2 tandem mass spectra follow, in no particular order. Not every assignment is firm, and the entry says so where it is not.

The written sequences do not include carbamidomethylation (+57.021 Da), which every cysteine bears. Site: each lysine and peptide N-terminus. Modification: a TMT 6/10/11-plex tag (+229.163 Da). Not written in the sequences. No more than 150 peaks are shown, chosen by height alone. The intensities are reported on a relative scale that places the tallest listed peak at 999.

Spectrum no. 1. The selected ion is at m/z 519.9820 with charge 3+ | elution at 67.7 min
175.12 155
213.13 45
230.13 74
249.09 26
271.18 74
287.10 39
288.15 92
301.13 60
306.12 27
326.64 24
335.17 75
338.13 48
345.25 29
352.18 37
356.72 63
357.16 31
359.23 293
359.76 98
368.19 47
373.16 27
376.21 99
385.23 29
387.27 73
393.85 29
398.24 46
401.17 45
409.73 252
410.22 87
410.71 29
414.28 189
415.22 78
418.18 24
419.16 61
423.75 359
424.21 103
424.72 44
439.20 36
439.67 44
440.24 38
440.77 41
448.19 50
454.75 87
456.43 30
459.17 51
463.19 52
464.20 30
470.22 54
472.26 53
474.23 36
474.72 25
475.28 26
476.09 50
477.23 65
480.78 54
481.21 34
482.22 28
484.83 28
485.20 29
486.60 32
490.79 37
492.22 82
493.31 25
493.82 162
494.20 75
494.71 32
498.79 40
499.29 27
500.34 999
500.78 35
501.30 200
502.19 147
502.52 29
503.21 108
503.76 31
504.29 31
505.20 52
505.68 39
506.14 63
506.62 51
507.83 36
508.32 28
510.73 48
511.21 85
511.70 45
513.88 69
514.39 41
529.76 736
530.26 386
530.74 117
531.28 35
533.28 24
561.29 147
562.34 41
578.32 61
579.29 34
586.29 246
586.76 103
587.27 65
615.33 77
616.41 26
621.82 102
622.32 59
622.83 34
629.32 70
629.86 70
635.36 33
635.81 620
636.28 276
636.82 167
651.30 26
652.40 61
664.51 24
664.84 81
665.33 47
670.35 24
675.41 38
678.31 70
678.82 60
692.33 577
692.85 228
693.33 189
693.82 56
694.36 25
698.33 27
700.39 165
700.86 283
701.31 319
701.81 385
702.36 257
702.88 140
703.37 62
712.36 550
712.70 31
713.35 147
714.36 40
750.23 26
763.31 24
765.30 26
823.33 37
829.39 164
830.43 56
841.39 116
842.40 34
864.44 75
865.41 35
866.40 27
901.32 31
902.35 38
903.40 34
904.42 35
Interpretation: ALFRQ(+0.98)PDLVLR
Certainty: 0.99
Calculated mass: 1556.9242 Da | Precursor error: +0.0 ppm | Order taken from the database: A1-L2
Fragment matches:
ion	m/z
y1	175.12
y2	288.15
b4^2	359.23
y3	387.27
b2	414.28
b5^2	423.75
y4	500.34
b7^2	529.76
b3	561.29
b3+i	562.34
b8^2	586.29
y5	615.33
y5+i	616.41
b9^2	635.81
b10^2	692.33
b4-NH3	700.39
y6	712.36
y7	841.39
y7+i	842.40

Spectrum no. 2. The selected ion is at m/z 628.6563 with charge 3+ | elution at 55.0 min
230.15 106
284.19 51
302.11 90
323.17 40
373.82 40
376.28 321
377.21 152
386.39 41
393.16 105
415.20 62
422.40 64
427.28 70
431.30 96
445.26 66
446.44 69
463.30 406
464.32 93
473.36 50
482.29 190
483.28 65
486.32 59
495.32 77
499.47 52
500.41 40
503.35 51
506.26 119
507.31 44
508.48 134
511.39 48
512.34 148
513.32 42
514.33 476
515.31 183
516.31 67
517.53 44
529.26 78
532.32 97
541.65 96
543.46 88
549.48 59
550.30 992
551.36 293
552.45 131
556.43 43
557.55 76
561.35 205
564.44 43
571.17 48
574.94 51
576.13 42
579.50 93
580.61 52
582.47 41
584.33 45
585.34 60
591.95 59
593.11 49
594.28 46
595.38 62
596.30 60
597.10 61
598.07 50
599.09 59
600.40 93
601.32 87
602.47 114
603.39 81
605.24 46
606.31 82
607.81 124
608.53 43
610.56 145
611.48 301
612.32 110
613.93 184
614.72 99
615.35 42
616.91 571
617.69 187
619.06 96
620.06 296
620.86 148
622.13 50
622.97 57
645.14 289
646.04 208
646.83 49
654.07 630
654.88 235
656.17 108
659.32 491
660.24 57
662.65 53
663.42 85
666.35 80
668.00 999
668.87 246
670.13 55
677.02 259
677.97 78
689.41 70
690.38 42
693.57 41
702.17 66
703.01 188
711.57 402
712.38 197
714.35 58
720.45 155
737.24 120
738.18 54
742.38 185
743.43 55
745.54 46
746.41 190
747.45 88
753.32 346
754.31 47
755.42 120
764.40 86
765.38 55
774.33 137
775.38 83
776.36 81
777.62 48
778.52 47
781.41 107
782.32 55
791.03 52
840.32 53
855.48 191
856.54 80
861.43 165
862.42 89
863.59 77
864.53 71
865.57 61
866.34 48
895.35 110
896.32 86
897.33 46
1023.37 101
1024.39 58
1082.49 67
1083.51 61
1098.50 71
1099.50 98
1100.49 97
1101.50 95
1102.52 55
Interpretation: no reliable match

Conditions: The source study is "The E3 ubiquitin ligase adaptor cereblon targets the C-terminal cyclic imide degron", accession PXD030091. Species listed for the study: Homo sapiens and Bos taurus. Protein digestion was performed with trypsin. Data were collected with CID fragmentation on Orbitrap Fusion Lumos. Fragment masses are of low resolution, good to about 0.5 m/z.